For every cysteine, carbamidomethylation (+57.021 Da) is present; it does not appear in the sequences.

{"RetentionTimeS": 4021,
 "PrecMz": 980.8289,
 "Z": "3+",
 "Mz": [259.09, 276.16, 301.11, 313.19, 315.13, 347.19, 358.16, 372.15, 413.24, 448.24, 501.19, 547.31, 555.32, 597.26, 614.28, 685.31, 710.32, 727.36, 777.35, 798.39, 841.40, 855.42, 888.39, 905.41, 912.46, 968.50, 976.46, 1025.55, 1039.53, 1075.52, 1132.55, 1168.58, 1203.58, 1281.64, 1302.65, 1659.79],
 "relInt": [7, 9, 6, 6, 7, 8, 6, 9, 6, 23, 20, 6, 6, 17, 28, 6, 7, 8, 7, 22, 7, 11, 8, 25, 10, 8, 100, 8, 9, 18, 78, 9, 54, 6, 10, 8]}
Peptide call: ADNAEILAGLAEIVEEVAGVAQDDVTAEK (confidence 0.99)
Modified residues: none | Molecular formula: C125H206N32O49 | Theoretical neutral mass: 2939.4611 Da | Precursor mass error: +1.3 ppm | Intensity explained: 93% | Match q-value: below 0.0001 | Organism: Amycolatopsis mediterranei | Observed mass: 2939.465 Da
Assigned peaks: 976.46 -> y9 | 1132.55 -> y11 | 1203.58 -> y12 | 614.28 -> b6 | 905.41 -> y8 | 448.24 -> y4 | 798.39 -> b8 | 501.19 -> b5 | 1075.52 -> y10 | 597.26 -> b6-NH3 | 855.42 -> b9 | 1302.65 -> y13 | 1168.58 -> b12 | 276.16 -> y2 | 372.15 -> b4 | 1039.53 -> b11 | 727.36 -> b7 | 968.50 -> b10 | 347.19 -> y3 | 1659.79 -> y16 | 888.39 -> y8-NH3 | 315.13 -> int. NAE | 710.32 -> b7-NH3 | 777.35 -> y7 | 259.09 -> int. EE | 301.11 -> b3 | 547.31 -> y5 | 358.16 -> int. VEE | 313.19 -> int. AGLA | 413.24 -> int. AEIV

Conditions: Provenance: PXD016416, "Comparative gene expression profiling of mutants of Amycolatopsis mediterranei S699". Organism(s): Amycolatopsis mediterranei S699. Sample details: material: cells. Digestion: trypsin. Spectra were acquired on Q Exactive.